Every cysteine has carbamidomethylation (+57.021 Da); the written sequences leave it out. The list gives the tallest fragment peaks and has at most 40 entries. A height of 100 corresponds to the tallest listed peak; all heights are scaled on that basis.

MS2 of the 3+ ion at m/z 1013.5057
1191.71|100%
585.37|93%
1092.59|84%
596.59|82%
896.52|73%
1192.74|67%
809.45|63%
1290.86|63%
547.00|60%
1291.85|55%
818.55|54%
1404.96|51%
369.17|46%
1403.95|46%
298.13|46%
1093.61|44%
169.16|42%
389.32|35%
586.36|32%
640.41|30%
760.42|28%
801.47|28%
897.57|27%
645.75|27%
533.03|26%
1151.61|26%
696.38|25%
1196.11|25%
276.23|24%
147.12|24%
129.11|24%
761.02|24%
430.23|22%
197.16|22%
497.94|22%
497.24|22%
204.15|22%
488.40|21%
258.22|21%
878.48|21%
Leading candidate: ASALSEHISPVVVIPAEASS[Phospho]PDSEPVLEK
Certainty: 0.60
Lower-ranked matches: ASALSEHISPVVVIPAEAS[Phospho]SPDSEPVLEK (confidence 0.20); ASALSEHISPVVVIPAEASSPDS[Phospho]EPVLEK (confidence 0.15)
Localization is not certain.
Precursor neutral mass: 3037.495 Da
Peaks accounted for (top candidate): {"147.12": "y(1)", "276.23": "y(2)", "389.32": "y(3)", "488.40": "y(4)", "585.37": "y(5)", "801.47": "y(7)", "818.55": "y(15) 2+", "430.23": "b(5)", "696.38": "b(7)", "809.45": "b(8)", "896.52": "b(9)", "497.24": "b(10) 2+", "1092.59": "b(11)", "547.00": "b(11) 2+", "1191.71": "b(12)", "596.59": "b(12) 2+", "1290.86": "b(13)", "645.75": "b(13) 2+", "1403.95": "b(14)", "129.11": "y(1)-H2O", "258.22": "y(2)-H2O", "761.02": "y(14)-H2O 2+", "878.48": "b(9)-H2O", "586.36": "y(5) isotope", "897.57": "b(9) isotope", "1093.61": "b(11) isotope", "1192.74": "b(12) isotope", "1291.85": "b(13) isotope"}

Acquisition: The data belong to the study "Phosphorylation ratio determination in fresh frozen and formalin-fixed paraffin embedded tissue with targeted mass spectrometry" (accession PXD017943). The sample was prepared from Homo sapiens. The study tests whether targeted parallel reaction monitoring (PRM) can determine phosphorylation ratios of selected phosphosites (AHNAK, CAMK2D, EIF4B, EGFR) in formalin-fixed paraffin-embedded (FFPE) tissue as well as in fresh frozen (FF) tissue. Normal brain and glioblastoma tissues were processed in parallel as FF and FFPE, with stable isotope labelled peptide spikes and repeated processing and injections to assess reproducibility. Experimental condition: material: formalin-fixed paraffin-embedded brain tissue; clinical group: glioblastoma multiforme. Mass spectrometer used: Orbitrap Fusion Lumos. Fragments were measured at unit resolution, so match them within 0.5 m/z.